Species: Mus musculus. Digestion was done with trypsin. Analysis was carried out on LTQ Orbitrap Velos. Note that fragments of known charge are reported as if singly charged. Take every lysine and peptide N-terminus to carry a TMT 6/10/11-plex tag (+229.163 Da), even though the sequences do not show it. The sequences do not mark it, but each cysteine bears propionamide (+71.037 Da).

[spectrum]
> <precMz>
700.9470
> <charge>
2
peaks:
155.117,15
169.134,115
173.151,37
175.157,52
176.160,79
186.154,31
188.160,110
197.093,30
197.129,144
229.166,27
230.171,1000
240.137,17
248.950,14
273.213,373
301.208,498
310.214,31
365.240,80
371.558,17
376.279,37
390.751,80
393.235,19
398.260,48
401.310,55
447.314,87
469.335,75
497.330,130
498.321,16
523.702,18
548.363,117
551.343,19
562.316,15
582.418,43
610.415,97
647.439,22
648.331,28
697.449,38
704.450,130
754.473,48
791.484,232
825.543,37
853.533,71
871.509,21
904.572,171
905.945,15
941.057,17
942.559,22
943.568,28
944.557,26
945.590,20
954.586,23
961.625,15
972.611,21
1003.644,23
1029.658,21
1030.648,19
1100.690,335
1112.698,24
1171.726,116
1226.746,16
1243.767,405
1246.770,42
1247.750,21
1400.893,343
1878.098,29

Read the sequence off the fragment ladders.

The precursor appears at m/z 700.9470 with charge 2+; its neutral mass is 1399.879 Da.

y series read C-terminus first; origin at water plus a proton (19.018):
y2 447.314: +428.296 = a mass that would fit A + K(+229.16)
y3 548.363: +101.049 = T
y4 647.439: +99.076 = V
y5 704.450: +57.011 = G
y6 791.484: +87.034 = S
y7 904.572: +113.088 = L/I
y8 1003.644: +99.072 = V
y9 1100.690: +97.046 = P
Last y ion to whole peptide (MH+): 300.20 = A with the terminal +229.16

Beginning at a proton (1.007), read the b ions from the N-terminus:
b1 301.208: +300.201 = A with the terminal +229.16
b2 398.260: +97.052 = P
b3 497.330: +99.070 = V
b4 610.415: +113.085 = L/I
b5 697.449: +87.034 = S
b6 754.473: +57.024 = G
b7 853.533: +99.060 = V
b8 954.586: +101.053 = T
Difference between MH+ less water and the last b ion: 428.29 = a mass that would fit A + K(+229.16)

Sequence with mass gaps: APVLSGVT<gap 428.296>. Any L could be I.

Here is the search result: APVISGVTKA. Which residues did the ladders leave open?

Gap 428.296 -> K[TMT6plex]A (428.295)
The whole peptide comes to 1399.880 Da, against 1399.879 measured.

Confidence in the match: confident
Explained peaks:
mz,ion
169.134,internal PV-CO
197.129,internal PV
230.171,cleaved tag
273.213,a1
301.208,b1
310.214,internal PVI
398.260,b2
447.314,y2
469.335,a3
497.330,b3
548.363,y3
582.418,a4
610.415,b4
647.439,y4
697.449,b5
704.450,y5
754.473,b6
791.484,y6
825.543,a7
853.533,b7
904.572,y7
954.586,b8
1003.644,y8
1100.690,y9
1400.893,precursor